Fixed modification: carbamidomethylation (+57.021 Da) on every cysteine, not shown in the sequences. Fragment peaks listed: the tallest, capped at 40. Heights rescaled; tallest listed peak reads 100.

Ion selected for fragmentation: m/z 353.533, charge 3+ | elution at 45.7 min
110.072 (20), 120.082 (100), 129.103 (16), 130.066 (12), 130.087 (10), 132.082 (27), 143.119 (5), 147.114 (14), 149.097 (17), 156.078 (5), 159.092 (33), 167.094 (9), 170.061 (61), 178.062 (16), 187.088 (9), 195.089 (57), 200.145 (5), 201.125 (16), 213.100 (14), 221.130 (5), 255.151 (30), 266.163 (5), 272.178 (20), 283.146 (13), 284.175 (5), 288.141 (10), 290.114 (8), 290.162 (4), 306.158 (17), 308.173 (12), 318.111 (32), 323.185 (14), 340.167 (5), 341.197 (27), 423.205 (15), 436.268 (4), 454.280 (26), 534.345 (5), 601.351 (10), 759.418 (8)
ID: WIGTFLGHK
Confidence in the match: 99%
Modifications: none | Elemental formula: C52H75N13O11 | Theoretical neutral mass: 1057.5709 Da | Bond coverage: 6 of 8 | Organism: Homo sapiens | Neutral mass: 1057.577 Da
Marked peaks: 110.072 [imm H], 120.082 [imm F], 129.103 [y1-H2O], 130.087 [y1-NH3], 147.114 [y1], 159.092 [imm W], 266.163 [y2-H2O], 272.178 [a2], 284.175 [y2], 308.173 [int. LGH], 323.185 [y3-H2O], 341.197 [y3], 436.268 [y4-H2O], 454.280 [y4], 601.351 [y5], 759.418 [y7]

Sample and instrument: Sample from Homo sapiens. Fragmentation by HCD.